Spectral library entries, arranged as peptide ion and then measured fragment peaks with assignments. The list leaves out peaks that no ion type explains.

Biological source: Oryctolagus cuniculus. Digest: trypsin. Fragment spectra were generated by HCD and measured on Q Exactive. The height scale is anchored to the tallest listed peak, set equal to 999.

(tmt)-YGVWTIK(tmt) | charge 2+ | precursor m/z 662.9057
230.170:999 <whole tag>
365.239:221 <a1>
376.275:314 <y1>
393.232:144 <b1>
450.254:277 <b2>
489.359:183 <y2>
521.328:240 <a3>
549.322:310 <b3>
590.406:191 <y3>
707.405:130 <a4>
735.406:123 <b4>
776.484:189 <y4>
836.448:122 <b5>
932.575:217 <y6>
Chance of being right: 99%

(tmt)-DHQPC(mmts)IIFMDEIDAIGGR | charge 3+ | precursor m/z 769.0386
101.071:249 <imm(Q)>
120.081:187 <imm(F)>
158.093:123 <y1-17>
175.118:120 <y1>
219.062:309 <int(PC(mmts)-28)>
245.076:137 <int(DE)>
247.057:293 <int(PC(mmts))>
289.161:138 <y3>
305.660:999 <b3^2>
354.187:446 <b4^2>
360.139:115 <int(PC(mmts)I)>
428.685:694 <b5^2>
454.260:139 <a2>
473.281:579 <y5>
482.256:588 <b2>
485.226:238 <b6^2>
571.282:112 <y6-17>
582.320:159 <a3>
588.306:130 <y6>
610.315:784 <b3>
830.435:214 <y8>
856.363:164 <b5>
945.463:158 <y9>
1076.497:216 <y10>
1223.562:239 <y11>
Chance of being right: 99%

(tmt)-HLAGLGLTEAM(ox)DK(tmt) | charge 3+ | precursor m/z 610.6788
102.055:168 <imm(E)>
143.118:158 <int(GL-28)>
171.113:145 <int(GL)>
203.102:305 <int(TE-28)>
230.170:913 <whole tag>
231.098:202 <int(TE)>
304.689:698 <b4^2>
339.234:145 <a1>
361.230:289 <b5^2>
367.229:922 <b1>
376.275:999 <y1>
389.743:754 <b6^2>
446.282:173 <b7^2>
480.312:449 <b2>
491.302:766 <y2>
551.350:428 <b3>
574.339:376 <y3-64>
608.372:778 <b4>
638.337:341 <y3>
645.375:506 <y4-64>
693.461:192 <a5>
721.453:406 <b5>
774.417:154 <y5-64>
778.477:918 <b6>
875.468:173 <y6-64>
Chance of being right: 99%